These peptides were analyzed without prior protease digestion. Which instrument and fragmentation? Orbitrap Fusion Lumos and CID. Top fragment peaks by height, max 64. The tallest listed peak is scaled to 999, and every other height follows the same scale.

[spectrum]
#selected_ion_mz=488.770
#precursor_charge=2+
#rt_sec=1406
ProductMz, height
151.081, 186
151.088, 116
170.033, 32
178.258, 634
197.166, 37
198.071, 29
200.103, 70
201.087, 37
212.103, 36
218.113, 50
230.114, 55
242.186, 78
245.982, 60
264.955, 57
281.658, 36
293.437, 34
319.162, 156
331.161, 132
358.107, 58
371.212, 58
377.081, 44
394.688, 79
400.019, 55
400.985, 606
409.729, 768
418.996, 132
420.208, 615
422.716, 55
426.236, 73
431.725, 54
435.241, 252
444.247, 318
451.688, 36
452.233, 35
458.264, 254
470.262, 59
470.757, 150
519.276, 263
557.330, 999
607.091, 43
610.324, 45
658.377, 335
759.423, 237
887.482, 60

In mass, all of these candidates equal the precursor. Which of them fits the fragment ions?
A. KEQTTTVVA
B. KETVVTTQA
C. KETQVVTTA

Candidate B: KETVVTTQA.

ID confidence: almost certain, 99%
What each peak is:
- b5, 557.330
- y4, 420.208
- b6, 658.377
- b8 2+, 444.247
- y5, 519.276
- b4, 458.264
- b8-H2O 2+, 435.241
- b7, 759.423
- y3, 319.162
- internal TTQ, 331.161
- y2-H2O, 200.103
- b8, 887.482
- b7-H2O 2+, 371.212
- internal TQ, 230.114
- y2, 218.113
- y2-NH3, 201.087
- internal TQ-H2O, 212.103